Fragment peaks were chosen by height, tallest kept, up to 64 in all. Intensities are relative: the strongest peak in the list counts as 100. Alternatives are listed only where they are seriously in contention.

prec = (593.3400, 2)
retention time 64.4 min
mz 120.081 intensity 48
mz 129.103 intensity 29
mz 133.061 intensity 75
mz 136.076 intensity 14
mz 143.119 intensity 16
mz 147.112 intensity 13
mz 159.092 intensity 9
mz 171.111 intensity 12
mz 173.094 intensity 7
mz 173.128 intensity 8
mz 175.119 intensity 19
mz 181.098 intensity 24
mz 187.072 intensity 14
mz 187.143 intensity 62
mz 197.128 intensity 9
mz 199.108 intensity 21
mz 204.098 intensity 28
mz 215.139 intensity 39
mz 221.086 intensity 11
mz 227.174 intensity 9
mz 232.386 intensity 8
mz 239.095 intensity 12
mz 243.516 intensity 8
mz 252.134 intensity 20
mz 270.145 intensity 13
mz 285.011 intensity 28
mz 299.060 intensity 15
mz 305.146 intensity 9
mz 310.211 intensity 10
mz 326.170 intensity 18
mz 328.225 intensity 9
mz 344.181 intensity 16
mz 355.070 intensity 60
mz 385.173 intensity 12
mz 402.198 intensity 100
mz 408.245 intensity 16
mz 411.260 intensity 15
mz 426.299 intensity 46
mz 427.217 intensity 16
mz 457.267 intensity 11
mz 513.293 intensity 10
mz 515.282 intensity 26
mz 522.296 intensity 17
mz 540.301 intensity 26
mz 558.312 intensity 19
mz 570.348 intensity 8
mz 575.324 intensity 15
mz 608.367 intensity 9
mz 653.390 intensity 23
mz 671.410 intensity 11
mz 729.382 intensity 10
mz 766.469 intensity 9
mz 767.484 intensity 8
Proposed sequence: TLETLLLPTAN, probability 99%
Monoisotopic mass: 1184.6653 Da
Precursor mass error: +0.2 ppm
Share of listed intensity explained: 58%
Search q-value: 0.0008
Protein's organism: Homo sapiens
Fragment matches: 133.061 y1, 171.111 int(PT-CO), 173.094 int(TA), 181.098 int(PT-H2O), 187.072 y2-NH3, 187.143 a2, 197.128 b2-H2O, 199.108 int(PT), 204.098 y2, 215.139 b2, 227.174 int(LL), 252.134 int(PTA-H2O), 270.145 int(PTA), 305.146 y3, 310.211 int(TLL-H2O), 326.170 b3-H2O, 328.225 int(TLL), 344.181 b3, 385.173 y4-NH3, 402.198 y4, 427.217 b4-H2O, 457.267 int(LETL), 515.282 y5, 540.301 b5-H2O, 558.312 b5, 653.390 b6-H2O, 766.469 b7-H2O

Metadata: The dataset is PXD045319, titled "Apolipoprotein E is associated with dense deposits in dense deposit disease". Source species: Homo sapiens. The study compares the glomerular proteome of two forms of C3 glomerulopathy, dense deposit disease and C3 glomerulonephritis, to explain why deposits appear dense only in dense deposit disease. Glomeruli were laser-microdissected from kidney biopsies of patient cases and controls and analysed by label-free LC-MS/MS. Recorded for this sample: material: laser-microdissected glomeruli (FFPE kidney biopsy). Proteins were digested with trypsin.